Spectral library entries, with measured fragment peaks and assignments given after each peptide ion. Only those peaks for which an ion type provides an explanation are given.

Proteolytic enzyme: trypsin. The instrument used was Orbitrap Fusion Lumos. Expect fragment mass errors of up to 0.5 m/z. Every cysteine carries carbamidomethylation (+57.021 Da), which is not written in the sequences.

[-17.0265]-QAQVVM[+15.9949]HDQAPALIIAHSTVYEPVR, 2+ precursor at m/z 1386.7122
1) {175.19, 0.534} (y_1)
2) {311.28, 0.358} (b_3)
3) {371.32, 0.945} (y_3)
4) {382.18, 0.327} (a_4)
5) {410.24, 0.551} (b_4)
6) {500.26, 0.224} (y_4)
7) {509.27, 0.269} (b_5)
8) {663.43, 0.470} (y_5)
9) {762.48, 0.184} (y_6)
10) {793.48, 0.313} (b_7)
11) {863.36, 0.343} (y_7)
12) {908.44, 0.800} (b_8)
13) {909.59, 0.214} (b_8 13C)
14) {950.52, 0.414} (y_8)
15) {1036.42, 0.587} (b_9)
16) {1059.36, 0.450} (y_19++)
17) {1087.73, 0.491} (y_9)
18) {1107.52, 1.000} (b_10)
19) {1108.37, 0.146} (b_10 13C)
20) {1132.70, 0.145} (y_20++)
21) {1158.64, 0.350} (y_10)
22) {1271.63, 0.482} (y_11)
23) {1377.74, 0.314} (p-H2O++)
24) {1665.95, 0.393} (y_15)
P(correct): 0.99

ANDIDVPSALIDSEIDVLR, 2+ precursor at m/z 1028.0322
1) {157.15, 0.102} (y_1-H2O)
2) {169.06, 0.103} (b_2-NH3)
3) {175.07, 0.182} (y_1)
4) {186.12, 0.198} (b_2)
5) {284.13, 0.189} (b_3-NH3)
6) {301.13, 0.620} (b_3)
7) {369.19, 0.301} (y_3-H2O)
8) {386.19, 0.162} (a_4)
9) {387.22, 0.278} (y_3)
10) {397.25, 0.114} (b_4-NH3)
11) {414.14, 0.182} (b_4)
12) {502.25, 0.107} (y_4)
13) {511.25, 0.157} (b_5-H2O)
14) {512.23, 0.207} (b_5-NH3)
15) {529.20, 0.459} (b_5)
16) {530.26, 0.111} (b_5 13C)
17) {600.33, 0.161} (a_6)
18) {615.28, 0.099} (y_5)
19) {628.23, 0.156} (b_6)
20) {714.38, 0.129} (y_13++)
21) {831.46, 0.335} (y_7)
22) {946.48, 0.251} (y_8)
23) {1059.65, 0.195} (y_9)
24) {1172.65, 0.233} (y_10)
25) {1330.62, 0.093} (y_12)
26) {1427.69, 1.000} (y_13)
27) {1428.75, 0.196} (y_13 13C)
P(correct): 0.99

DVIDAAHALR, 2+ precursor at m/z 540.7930
1) {110.20, 0.055} (immonium H)
2) {175.27, 0.141} (y_1)
3) {187.15, 0.945} (a_2)
4) {215.19, 0.492} (b_2)
5) {284.27, 0.050} (y_5++)
6) {288.27, 0.076} (y_2)
7) {300.20, 0.064} (a_3)
8) {319.77, 0.168} (y_6++)
9) {328.20, 0.081} (b_3)
10) {359.27, 0.156} (y_3)
11) {377.29, 0.209} (y_7++)
12) {433.77, 0.369} (y_8++)
13) {443.31, 0.057} (b_4)
14) {496.36, 0.254} (y_4)
15) {497.31, 0.031} (y_4 13C)
16) {567.39, 0.277} (y_5)
17) {568.38, 0.033} (y_5 13C)
18) {638.44, 0.466} (y_6)
19) {639.45, 0.034} (y_6 13C)
20) {736.40, 0.044} (y_7-NH3)
21) {753.45, 1.000} (y_7)
22) {754.39, 0.103} (y_7 13C)
23) {866.53, 0.522} (y_8)
24) {867.48, 0.069} (y_8 13C)
P(correct): 0.99

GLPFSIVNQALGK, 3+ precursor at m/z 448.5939
1) {120.18, 0.155} (immonium F)
2) {143.13, 1.000} (a_2)
3) {147.17, 0.163} (y_1)
4) {171.11, 0.240} (b_2)
5) {204.14, 0.451} (y_2)
6) {317.20, 0.407} (y_3)
7) {388.23, 0.314} (y_4)
8) {484.31, 0.061} (b_5-H2O)
9) {498.36, 0.084} (y_5-H2O)
10) {499.30, 0.145} (y_5-NH3)
11) {502.25, 0.095} (b_5)
12) {516.35, 0.181} (y_5)
13) {587.30, 0.061} (y_11++)
14) {630.38, 0.368} (y_6)
15) {631.50, 0.076} (y_6 13C)
16) {729.39, 0.166} (y_7)
17) {929.51, 0.212} (y_9)
P(correct): 0.99